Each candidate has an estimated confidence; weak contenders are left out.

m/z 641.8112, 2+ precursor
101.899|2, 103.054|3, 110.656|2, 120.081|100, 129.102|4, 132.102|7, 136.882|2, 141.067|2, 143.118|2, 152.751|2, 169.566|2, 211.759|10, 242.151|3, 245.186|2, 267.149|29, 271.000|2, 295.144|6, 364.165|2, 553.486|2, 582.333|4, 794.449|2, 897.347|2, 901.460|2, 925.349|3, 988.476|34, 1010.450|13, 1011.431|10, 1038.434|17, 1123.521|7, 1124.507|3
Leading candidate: FFSFGDAMLII, carrying a sodium ion in place of a proton (+21.982 Da) at an undetermined site
P(correct): 90%
From protein: S-adenosylmethionine:tRNA ribosyltransferase-isomerase (queA, O32054)
Residues: 332-342
Organism: Bacillus subtilis
Fragment annotation: 132.102 (y1); 245.186 (y2); 988.476 (y9); 295.144 (b2); 925.349 (b8); 1038.434 (b9); 364.165 (b3-H2O); 267.149 (a2); 120.081 (imm. F)

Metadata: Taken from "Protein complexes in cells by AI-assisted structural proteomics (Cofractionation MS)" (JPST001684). The sample was prepared from Bacillus subtilis subsp. subtilis str. 168. Sample details: strain: 168. The digesting enzyme was trypsin. The instrument used was Q Exactive.